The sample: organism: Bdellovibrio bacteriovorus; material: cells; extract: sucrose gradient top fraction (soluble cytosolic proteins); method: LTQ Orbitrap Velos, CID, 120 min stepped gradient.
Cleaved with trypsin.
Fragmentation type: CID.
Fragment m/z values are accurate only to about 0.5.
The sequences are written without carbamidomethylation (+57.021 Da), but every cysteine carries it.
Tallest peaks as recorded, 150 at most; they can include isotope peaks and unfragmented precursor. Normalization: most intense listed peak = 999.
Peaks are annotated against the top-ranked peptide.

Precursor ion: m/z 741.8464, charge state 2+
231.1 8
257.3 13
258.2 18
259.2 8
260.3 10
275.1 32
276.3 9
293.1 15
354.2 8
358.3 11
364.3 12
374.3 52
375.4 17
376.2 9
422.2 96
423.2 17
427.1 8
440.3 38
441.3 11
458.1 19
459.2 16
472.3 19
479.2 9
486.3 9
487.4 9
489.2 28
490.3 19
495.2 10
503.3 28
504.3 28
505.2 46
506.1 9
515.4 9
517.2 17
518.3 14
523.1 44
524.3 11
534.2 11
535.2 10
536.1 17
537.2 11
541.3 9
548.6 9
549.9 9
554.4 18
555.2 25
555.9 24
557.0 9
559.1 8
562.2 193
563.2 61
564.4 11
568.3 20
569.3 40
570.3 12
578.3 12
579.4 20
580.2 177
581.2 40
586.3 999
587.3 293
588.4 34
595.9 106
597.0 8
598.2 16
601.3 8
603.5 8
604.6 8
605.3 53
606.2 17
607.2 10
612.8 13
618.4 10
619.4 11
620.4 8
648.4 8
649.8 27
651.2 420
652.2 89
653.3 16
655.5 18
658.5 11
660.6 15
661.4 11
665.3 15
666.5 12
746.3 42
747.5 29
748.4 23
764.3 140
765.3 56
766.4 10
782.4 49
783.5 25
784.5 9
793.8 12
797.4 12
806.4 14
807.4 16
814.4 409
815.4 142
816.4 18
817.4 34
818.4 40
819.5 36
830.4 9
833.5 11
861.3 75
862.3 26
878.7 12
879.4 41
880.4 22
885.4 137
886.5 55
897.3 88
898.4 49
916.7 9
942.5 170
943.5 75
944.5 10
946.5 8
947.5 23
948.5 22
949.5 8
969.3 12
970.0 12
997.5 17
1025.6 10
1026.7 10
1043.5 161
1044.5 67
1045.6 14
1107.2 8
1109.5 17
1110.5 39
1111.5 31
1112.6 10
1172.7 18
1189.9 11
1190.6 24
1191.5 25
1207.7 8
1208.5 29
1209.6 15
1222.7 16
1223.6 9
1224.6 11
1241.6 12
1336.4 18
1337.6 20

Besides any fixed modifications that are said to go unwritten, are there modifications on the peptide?
Modified: yes (oxidation on M3).

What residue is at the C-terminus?
Residue: lysine (K).

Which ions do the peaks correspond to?
586.3 -> y5, 651.2 -> b6-H2O, 814.4 -> y7, 587.3 -> y5 isotope, 580.2 -> b5-H2O, 942.5 -> y9, 1043.5 -> y10, 815.4 -> y7 isotope, 764.3 -> b7-H2O, 885.4 -> y8, 595.9 -> y11^2+, 422.2 -> b3-H2O, 652.2 -> b6-H2O isotope, 897.3 -> b8, 943.5 -> y9 isotope, 1044.5 -> y10 isotope, 765.3 -> b7-H2O isotope, 886.5 -> y8 isotope, 374.3 -> y3, 782.4 -> b7, 898.4 -> b8 isotope, 523.1 -> b4-H2O, 879.4 -> b8-H2O, 569.3 -> y5-NH3, 440.3 -> b3, 1208.5 -> b11, 489.2 -> y4, 1191.5 -> b11-NH3, 783.5 -> b7 isotope, 1190.6 -> y11, 880.4 -> b8-H2O isotope, 568.3 -> y5-H2O, 423.2 -> b3-H2O isotope, 375.4 -> y3 isotope, 1209.6 -> b11 isotope, 570.3 -> y5-NH3 isotope, 524.3 -> b4-H2O isotope, 441.3 -> b3 isotope

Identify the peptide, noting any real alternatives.
1) EYM[Oxidation]TGALDPDVQK (firm, 99%)

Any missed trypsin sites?
No missed cleavages.

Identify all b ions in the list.
b3, b7, b8 and b11.

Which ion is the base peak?
It is y5 at m/z 586.3: the last 5 residues (PDVQK), charge 1+.